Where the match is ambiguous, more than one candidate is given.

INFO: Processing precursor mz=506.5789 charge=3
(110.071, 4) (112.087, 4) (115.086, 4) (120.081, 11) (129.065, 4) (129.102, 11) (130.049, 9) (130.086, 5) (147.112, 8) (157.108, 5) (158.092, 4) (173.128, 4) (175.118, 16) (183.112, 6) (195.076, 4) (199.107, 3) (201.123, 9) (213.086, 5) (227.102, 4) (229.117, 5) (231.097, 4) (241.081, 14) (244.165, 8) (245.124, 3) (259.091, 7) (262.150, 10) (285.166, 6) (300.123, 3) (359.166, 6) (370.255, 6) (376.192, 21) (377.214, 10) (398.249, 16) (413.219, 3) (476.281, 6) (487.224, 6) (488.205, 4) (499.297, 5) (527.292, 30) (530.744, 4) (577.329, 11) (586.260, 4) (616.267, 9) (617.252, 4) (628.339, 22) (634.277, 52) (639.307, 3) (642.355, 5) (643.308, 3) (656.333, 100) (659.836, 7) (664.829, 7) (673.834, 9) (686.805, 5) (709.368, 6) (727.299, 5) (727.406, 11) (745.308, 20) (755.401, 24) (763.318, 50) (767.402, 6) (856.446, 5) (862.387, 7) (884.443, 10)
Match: RQLEEVEEENSR
Posterior probability: 0.99
Modified residues: none
Formula: C60H100N20O26
Theoretical neutral mass: 1516.7118 Da
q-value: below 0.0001
Protein's organism: Sparus aurata
Fragment matches:
(110.071, 4) [unassigned] (112.087, 4) [Imm-R-NH3] (115.086, 4) [unassigned] (120.081, 11) [unassigned] (129.065, 4) [unassigned] (129.102, 11) [unassigned] (130.049, 9) [unassigned] (130.086, 5) [unassigned] (147.112, 8) [unassigned] (157.108, 5) [y1-H2O+] (158.092, 4) [y1-NH3+] (173.128, 4) [unassigned] (175.118, 16) [y1+] (183.112, 6) [unassigned] (195.076, 4) [unassigned] (199.107, 3) [unassigned] (201.123, 9) [EV-CO internal] (213.086, 5) [unassigned] (227.102, 4) [unassigned] (229.117, 5) [EV internal] (231.097, 4) [EE-CO internal] (241.081, 14) [EE-H2O internal] (244.165, 8) [unassigned] (245.124, 3) [y2-NH3+] (259.091, 7) [EE internal] (262.150, 10) [y2+] (285.166, 6) [b2+] (300.123, 3) [unassigned] (359.166, 6) [y3-NH3+] (370.255, 6) [a3+] (376.192, 21) [y3+] (377.214, 10) [unassigned] (398.249, 16) [b3+] (413.219, 3) [unassigned] (476.281, 6) [unassigned] (487.224, 6) [y4-H2O+] (488.205, 4) [y4-NH3+] (499.297, 5) [a4+] (527.292, 30) [b4+] (530.744, 4) [unassigned] (577.329, 11) [unassigned] (586.260, 4) [unassigned] (616.267, 9) [y5-H2O+] (617.252, 4) [y5-NH3+] (628.339, 22) [a5+] (634.277, 52) [y5+] (639.307, 3) [b5-NH3+] (642.355, 5) [unassigned] (643.308, 3) [unassigned] (656.333, 100) [b5+] (659.836, 7) [unassigned] (664.829, 7) [unassigned] (673.834, 9) [unassigned] (686.805, 5) [unassigned] (709.368, 6) [unassigned] (727.299, 5) [unassigned] (727.406, 11) [a6+] (745.308, 20) [y6-H2O+] (755.401, 24) [b6+] (763.318, 50) [y6+] (767.402, 6) [unassigned] (856.446, 5) [a7+] (862.387, 7) [y7+] (884.443, 10) [b7+]

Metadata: Sampled organism(s): Sparus aurata. Protein cleavage by trypsin. MS instrument: Q Exactive.